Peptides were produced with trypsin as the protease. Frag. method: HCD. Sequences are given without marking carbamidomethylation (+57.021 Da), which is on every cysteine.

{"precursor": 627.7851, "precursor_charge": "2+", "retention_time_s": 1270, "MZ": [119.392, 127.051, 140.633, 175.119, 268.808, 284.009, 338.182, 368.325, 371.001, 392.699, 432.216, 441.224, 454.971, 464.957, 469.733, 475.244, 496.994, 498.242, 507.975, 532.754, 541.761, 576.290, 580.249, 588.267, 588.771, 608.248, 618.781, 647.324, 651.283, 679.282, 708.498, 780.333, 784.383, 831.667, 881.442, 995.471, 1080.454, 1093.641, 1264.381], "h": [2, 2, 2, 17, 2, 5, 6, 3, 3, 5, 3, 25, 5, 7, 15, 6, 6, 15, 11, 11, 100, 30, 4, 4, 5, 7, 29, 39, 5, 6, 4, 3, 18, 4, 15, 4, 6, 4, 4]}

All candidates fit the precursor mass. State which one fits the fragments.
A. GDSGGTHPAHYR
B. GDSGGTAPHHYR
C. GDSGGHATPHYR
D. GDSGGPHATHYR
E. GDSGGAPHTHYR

Chosen: D (GDSGGPHATHYR). Matched b and y ions per candidate: 11 for A, 11 for B, 11 for C, 17 for D and 13 for E.

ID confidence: 0.99
Annotated peaks: y1 (175.119), y2 (338.182), y6^2 (392.699), y7-18^2 (432.216), y7^2 (441.224), y8^2 (469.733), y3 (475.244), y9^2 (498.242), y10-18^2 (532.754), y10^2 (541.761), y4 (576.290), a7 (580.249), b7 (608.248), precursor-18^2 (618.781), y5 (647.324), a8 (651.283), b8 (679.282), b9 (780.333), y6 (784.383), y7 (881.442), y9 (995.471), b11 (1080.454)